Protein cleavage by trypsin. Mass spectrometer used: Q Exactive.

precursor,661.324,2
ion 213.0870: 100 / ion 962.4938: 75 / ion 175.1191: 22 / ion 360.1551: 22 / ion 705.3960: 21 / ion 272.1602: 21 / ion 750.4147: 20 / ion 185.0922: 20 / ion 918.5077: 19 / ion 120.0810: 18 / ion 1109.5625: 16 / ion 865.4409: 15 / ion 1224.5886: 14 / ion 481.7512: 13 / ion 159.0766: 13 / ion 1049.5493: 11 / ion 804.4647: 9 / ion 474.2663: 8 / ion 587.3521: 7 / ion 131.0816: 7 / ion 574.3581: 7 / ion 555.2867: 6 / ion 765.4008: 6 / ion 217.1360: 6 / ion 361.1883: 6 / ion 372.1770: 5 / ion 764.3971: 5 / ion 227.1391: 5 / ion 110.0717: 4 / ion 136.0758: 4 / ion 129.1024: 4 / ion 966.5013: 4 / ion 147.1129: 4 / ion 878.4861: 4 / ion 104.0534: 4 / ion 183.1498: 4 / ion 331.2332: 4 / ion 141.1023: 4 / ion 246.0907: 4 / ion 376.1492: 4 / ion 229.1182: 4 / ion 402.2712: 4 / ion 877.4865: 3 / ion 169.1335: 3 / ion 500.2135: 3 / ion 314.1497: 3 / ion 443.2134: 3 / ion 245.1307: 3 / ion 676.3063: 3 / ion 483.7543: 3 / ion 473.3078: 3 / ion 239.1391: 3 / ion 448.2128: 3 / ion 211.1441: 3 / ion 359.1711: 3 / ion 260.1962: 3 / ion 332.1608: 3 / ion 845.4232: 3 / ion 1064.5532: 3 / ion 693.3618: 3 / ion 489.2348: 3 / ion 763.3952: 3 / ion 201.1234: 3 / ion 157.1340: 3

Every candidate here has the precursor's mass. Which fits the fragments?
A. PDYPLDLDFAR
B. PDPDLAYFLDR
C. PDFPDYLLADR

C, sequence PDFPDYLLADR.

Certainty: almost certain
Assignments:
m/z 120.0810: immonium F
m/z 136.0758: immonium Y
m/z 175.1191: y1
m/z 185.0922: a2
m/z 213.0870: b2
m/z 245.1307: internal FP
m/z 332.1608: a3
m/z 360.1551: b3
m/z 376.1492: internal PDY
m/z 474.2663: y4
m/z 481.7512: y8^2
m/z 489.2348: internal PDYL
m/z 555.2867: y9^2
m/z 587.3521: y5
m/z 750.4147: y6
m/z 865.4409: y7
m/z 962.4938: y8
m/z 1109.5625: y9
m/z 1224.5886: y10